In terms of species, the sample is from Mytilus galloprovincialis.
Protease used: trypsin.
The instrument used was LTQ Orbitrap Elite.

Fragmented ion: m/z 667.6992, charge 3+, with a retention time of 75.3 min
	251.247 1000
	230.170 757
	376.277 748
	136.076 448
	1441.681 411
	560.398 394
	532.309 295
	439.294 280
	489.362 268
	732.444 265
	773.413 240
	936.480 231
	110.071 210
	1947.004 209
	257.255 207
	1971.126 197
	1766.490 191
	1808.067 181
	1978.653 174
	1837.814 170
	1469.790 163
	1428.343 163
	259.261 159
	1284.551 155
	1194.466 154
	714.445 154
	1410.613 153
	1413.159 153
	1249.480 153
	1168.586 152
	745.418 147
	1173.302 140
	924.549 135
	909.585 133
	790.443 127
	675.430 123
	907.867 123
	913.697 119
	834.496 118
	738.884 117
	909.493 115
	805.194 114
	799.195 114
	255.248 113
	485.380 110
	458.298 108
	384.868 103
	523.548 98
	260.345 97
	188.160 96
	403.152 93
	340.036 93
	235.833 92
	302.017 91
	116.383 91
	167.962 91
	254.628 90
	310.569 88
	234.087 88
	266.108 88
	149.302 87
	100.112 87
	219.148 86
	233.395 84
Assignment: [TMT6plex]-YRPGSYTNTGDAIK[TMT6plex] [99%]
Mods: a TMT 6/10/11-plex tag on the N-terminus and a TMT 6/10/11-plex tag on K14
Calculated monoisotopic mass: 2000.0733 Da
Intensity explained: 38%
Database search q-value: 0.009
Precursor neutral mass: 2000.076 Da
Matched peaks:
	251.247 1000 <n/a>
	230.170 757 <tag ion>
	376.277 748 <y1>
	136.076 448 <immonium Y>
	1441.681 411 <b11>
	560.398 394 <y3>
	532.309 295 <b2-NH3>
	439.294 280 <n/a>
	489.362 268 <y2>
	732.444 265 <y5>
	773.413 240 <b5-NH3>
	936.480 231 <b6-NH3>
	110.071 210 <n/a>
	1947.004 209 <n/a>
	257.255 207 <n/a>
	1971.126 197 <n/a>
	1766.490 191 <n/a>
	1808.067 181 <n/a>
	1978.653 174 <n/a>
	1837.814 170 <n/a>
	1469.790 163 <n/a>
	1428.343 163 <n/a>
	259.261 159 <n/a>
	1284.551 155 <n/a>
	1194.466 154 <n/a>
	714.445 154 <y5-H2O>
	1410.613 153 <n/a>
	1413.159 153 <n/a>
	1249.480 153 <n/a>
	1168.586 152 <b8>
	745.418 147 <n/a>
	1173.302 140 <n/a>
	924.549 135 <n/a>
	909.585 133 <n/a>
	790.443 127 <b5>
	675.430 123 <y4>
	907.867 123 <n/a>
	913.697 119 <n/a>
	834.496 118 <n/a>
	738.884 117 <n/a>
	909.493 115 <n/a>
	805.194 114 <n/a>
	799.195 114 <n/a>
	255.248 113 <n/a>
	485.380 110 <n/a>
	458.298 108 <n/a>
	384.868 103 <n/a>
	523.548 98 <n/a>
	260.345 97 <n/a>
	188.160 96 <n/a>
	403.152 93 <n/a>
	340.036 93 <n/a>
	235.833 92 <n/a>
	302.017 91 <n/a>
	116.383 91 <n/a>
	167.962 91 <n/a>
	254.628 90 <n/a>
	310.569 88 <n/a>
	234.087 88 <n/a>
	266.108 88 <n/a>
	149.302 87 <n/a>
	100.112 87 <n/a>
	219.148 86 <n/a>
	233.395 84 <n/a>